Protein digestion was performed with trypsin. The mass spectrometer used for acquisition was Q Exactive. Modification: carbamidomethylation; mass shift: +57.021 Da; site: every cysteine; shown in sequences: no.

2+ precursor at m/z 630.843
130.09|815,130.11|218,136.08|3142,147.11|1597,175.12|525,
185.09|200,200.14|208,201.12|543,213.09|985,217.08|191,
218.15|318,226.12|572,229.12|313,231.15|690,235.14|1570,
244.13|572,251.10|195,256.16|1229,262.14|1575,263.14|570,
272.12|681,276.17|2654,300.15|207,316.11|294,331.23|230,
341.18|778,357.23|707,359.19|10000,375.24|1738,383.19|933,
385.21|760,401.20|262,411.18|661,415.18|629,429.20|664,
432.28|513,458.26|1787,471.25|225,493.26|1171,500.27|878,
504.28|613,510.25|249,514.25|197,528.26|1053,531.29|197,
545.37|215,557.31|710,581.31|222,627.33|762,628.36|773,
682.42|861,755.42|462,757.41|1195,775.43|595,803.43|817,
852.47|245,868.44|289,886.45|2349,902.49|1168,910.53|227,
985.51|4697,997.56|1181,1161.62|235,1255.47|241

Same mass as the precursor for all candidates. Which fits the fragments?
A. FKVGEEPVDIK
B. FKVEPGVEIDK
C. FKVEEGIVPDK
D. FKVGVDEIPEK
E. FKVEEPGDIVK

(C)
b and y ions with a match: 7 for A, 10 for B, 14 for C, 7 for D and 10 for E.

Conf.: very high, 99%
Annotated peaks:
* 130.09 = y1-NH3
* 147.11 = y1
* 185.09 = internal PD-CO
* 201.12 = internal VE-CO
* 213.09 = internal PD
* 229.12 = internal VE
* 244.13 = y2-H2O
* 262.14 = y2
* 276.17 = b2
* 300.15 = internal EGI
* 316.11 = internal EEG
* 341.18 = y3-H2O
* 357.23 = b3-H2O
* 359.19 = y3
* 375.24 = b3
* 415.18 = internal VEEG
* 429.20 = internal EEGI
* 458.26 = y4
* 504.28 = b4
* 557.31 = y10^2+
* 628.36 = y6
* 757.41 = y7
* 775.43 = a7
* 803.43 = b7
* 868.44 = y8-H2O
* 886.45 = y8
* 902.49 = b8
* 985.51 = y9